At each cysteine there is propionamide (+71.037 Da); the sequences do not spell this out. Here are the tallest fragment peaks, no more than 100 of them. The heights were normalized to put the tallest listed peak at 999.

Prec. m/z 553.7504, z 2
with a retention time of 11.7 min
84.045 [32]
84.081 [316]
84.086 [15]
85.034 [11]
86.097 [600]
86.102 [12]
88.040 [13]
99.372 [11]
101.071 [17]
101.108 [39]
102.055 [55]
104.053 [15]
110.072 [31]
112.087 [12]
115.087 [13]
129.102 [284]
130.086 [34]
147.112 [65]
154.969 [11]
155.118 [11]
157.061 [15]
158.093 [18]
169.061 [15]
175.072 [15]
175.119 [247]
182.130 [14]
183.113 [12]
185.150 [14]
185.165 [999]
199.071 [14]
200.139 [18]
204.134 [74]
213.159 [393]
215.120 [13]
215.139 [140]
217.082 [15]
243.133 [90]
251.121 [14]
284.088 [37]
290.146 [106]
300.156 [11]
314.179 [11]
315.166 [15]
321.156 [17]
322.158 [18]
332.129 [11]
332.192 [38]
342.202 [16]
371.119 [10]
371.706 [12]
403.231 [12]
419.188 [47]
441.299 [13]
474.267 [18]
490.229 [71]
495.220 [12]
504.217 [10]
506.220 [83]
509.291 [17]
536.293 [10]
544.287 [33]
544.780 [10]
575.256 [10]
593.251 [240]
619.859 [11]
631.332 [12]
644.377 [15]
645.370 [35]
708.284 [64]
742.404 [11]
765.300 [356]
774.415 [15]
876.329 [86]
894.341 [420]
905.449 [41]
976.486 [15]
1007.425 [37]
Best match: VLEGDSSEDR
Match probability: 0.99
Molecular formula: C43H71N13O21
Theoretical neutral mass: 1105.4887 Da
Precursor error: -2.3 ppm
Intensity explained: 72%
Cleavages seen: 9 of 9
Termini: one end was not made by the enzyme
Assignments: {"y1": 175.12, "y2": 290.15, "y3": 419.19, "y4": 506.22, "y5": 593.25, "y6": 708.28, "y7": 765.30, "y8": 894.34, "y9": 1007.43, "y9^2": 504.22, "b2": 213.16, "b3": 342.20, "y1-17": 158.09, "y8-18": 876.33, "a2": 185.17, "SS-18 internal": 157.06, "SS internal": 175.07, "SE-18 internal": 199.07, "LE-28 internal": 215.14, "SE internal": 217.08, "LE internal": 243.13, "LEG internal": 300.16, "imm. E-18": 84.05, "imm. L/I": 86.10, "imm. D": 88.04, "imm. E": 102.06, "imm. R-17": 112.09}

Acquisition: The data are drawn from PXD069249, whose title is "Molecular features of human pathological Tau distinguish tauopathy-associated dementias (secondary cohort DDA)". Species: Homo sapiens. Experimental condition: material: brain tissue, Brodmann area 39; extract: sarkosyl-insoluble fraction; clinical group: progressive supranuclear palsy. Digestion protease: trypsin. MS2 spectra: HCD, acquired on Q Exactive HF.